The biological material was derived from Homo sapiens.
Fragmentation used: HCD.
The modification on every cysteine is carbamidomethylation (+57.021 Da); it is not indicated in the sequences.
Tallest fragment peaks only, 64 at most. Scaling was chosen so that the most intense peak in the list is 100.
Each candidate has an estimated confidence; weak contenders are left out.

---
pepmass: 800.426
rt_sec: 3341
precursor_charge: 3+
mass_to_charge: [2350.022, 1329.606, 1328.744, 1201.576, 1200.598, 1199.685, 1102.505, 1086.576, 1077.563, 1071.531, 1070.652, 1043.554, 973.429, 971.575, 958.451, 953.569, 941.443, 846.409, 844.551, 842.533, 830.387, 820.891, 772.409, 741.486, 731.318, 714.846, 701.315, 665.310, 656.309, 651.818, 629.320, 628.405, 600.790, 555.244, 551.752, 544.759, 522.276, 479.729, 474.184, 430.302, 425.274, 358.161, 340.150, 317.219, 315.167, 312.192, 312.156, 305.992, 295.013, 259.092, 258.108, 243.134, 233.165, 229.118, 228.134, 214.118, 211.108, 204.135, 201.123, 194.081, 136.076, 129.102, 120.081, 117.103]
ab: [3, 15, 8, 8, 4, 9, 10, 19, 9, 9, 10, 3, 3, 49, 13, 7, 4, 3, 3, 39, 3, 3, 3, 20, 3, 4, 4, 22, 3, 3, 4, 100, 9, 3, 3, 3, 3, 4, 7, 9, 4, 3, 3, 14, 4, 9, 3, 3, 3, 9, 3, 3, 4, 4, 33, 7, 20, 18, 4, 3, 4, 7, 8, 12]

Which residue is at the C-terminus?
That is lysine (K).

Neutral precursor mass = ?
M = (m/z − 1.00728) × 3 = 2398.256 Da.

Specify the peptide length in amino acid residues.
21 residues in total.

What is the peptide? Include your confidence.
- VQSEEQKEIEEVETLPTLLGK (very strong)

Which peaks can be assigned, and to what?
y1-H2O at 129.10, int(EV-CO) at 201.12, y2 at 204.14, b2-NH3 at 211.11, b2 at 228.13, int(EV) at 229.12, int(EI) at 243.13, int(EQ) at 258.11, int(EE) at 259.09, int(TLP) at 312.19, b3 at 315.17, y3 at 317.22, int(EEV-H2O) at 340.15, int(EEV) at 358.16, int(LPTL) at 425.27, y4 at 430.30, int(QSEE) at 474.18, b8++ at 479.73, b5-H2O at 555.24, b10++ at 600.79, y6 at 628.41, b11-H2O++ at 656.31, b11++ at 665.31, b6 at 701.32, b12++ at 714.85, y7 at 741.49, b14-H2O++ at 820.89, y8 at 842.53, y9-H2O at 953.57, b8 at 958.45, y9 at 971.58, y10 at 1070.65, b9 at 1071.53, y19-H2O++ at 1077.56, y19++ at 1086.58, y11 at 1199.69, y12 at 1328.74, b11 at 1329.61

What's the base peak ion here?
m/z 628.405 is due to y6, that is, the last 6 residues (PTLLGK), charge 1+.